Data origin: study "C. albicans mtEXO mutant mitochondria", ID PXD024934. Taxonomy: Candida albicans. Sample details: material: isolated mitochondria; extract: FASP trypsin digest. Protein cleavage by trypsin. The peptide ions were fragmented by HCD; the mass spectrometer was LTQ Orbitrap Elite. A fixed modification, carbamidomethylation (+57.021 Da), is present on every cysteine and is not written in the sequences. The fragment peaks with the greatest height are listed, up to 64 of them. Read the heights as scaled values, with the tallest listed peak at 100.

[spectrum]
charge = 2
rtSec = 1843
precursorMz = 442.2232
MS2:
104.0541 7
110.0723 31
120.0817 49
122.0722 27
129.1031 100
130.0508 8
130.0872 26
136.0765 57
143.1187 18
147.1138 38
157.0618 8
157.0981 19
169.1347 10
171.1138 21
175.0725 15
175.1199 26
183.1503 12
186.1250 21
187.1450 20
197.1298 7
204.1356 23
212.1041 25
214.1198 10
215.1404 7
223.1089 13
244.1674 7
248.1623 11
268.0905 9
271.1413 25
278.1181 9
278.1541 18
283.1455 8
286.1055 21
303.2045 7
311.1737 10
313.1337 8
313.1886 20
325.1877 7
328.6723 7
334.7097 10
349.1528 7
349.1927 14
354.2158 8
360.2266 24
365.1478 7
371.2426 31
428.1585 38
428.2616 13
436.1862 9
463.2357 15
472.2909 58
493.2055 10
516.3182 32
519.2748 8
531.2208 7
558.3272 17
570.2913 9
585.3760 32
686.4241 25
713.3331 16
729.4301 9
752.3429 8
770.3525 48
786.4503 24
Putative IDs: {"LGSYNAMK": 0.99}
Modifications: none; Formula: C38H62N10O12S; Theoretical neutral mass: 882.4269 Da; Source protein: Mitochondrial thiamine pyrophosphate carrier 1 (CTP1, A0A1D8PJV4); Protein positions: 184-191; Measured neutral mass: 882.432 Da; Stretches of unproven order: S3-Y4
Fragment ions: imm. M = 104.0541 | y1-H2O+ = 129.1031 | y1-NH3+ = 130.0872 | imm. Y = 136.0765 | a2+ = 143.1187 | y1+ = 147.1138 | b2+ = 171.1138 | y2+ = 278.1541 | int. YNA = 349.1528 | y3+ = 349.1927 | int. SYN = 365.1478 | int. SYNA = 436.1862 | y4+ = 463.2357 | y6+ = 713.3331 | y7-H2O+ = 752.3429 | y7+ = 770.3525